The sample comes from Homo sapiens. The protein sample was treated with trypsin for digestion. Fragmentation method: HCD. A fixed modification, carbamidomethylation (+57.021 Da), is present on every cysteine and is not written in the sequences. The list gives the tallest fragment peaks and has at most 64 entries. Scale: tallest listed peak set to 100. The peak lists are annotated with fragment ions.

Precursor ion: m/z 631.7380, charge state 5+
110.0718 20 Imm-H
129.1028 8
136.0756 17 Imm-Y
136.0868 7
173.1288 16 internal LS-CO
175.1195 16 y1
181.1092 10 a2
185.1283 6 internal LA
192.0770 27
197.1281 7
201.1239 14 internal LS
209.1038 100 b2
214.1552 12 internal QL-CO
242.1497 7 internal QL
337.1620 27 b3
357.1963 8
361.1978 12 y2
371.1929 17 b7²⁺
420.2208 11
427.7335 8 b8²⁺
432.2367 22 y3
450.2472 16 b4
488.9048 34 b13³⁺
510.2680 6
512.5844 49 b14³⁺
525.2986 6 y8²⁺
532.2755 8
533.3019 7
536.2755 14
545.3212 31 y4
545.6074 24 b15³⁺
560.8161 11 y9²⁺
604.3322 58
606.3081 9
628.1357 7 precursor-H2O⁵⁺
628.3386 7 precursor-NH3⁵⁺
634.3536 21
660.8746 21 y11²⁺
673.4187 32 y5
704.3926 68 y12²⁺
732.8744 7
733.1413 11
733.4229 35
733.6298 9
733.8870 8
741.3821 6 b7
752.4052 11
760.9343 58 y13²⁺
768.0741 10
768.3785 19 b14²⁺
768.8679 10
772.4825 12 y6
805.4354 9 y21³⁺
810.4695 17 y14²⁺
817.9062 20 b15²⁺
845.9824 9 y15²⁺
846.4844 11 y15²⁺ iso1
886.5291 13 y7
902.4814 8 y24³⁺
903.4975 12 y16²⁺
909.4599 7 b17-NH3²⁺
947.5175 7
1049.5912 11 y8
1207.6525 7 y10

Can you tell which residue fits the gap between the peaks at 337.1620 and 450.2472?
Subtraction gives 113.0852, which matches the residue mass of leucine or isoleucine (L/I) (113.0841).

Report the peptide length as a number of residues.
Peptide length = 28 residues.

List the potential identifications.
1) AHQLPGHLTQEHDAVLSLSAYNVKLAWR (very high)

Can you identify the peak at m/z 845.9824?
mz=845.9824; ion=y15²⁺; description=the last 15 residues (AVLSLSAYNVKLAWR), charge 2+

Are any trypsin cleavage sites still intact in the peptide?
The count is 1, after K24.

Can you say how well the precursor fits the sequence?
Theoretical m/z 631.7367; mass error +2.0 ppm.

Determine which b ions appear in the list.
b2, b3, b4, b7, b8, b13, b14 and b15.